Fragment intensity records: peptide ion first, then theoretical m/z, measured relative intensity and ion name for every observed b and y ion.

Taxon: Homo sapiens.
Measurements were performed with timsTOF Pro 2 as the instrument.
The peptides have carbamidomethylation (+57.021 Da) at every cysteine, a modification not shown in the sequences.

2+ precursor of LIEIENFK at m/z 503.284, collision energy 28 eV
779.393,100 y6|892.477,26 y7|537.267,21 y4
650.351,18 y5|408.224,17 y3|356.218,13 b3
227.175,10 b2|294.181,8 y2

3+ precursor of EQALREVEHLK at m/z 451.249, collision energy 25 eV
547.819,100 y9 2+|455.759,40 y7 2+|263.653,30 y4 2+
955.484,29 b8|313.187,28 y5 2+|625.367,28 y5
512.301,27 y8 2+|603.317,25 b10 2+|397.256,23 y3
611.849,21 y10 2+|526.298,18 y4|754.409,18 y6
442.230,15 b4|260.197,15 y2|826.442,5 b7

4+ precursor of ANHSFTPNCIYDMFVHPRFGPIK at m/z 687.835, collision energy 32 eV
803.914,100 y13 2+|664.868,92 y11 2+|476.280,84 y8 2+
435.199,76 b8 2+|515.214,68 b9 2+|951.552,66 y8
1029.421,66 b9|940.471,60 y15 2+|410.178,50 b4
658.294,47 b6|814.493,46 y7|722.382,42 y12 2+
869.390,21 b8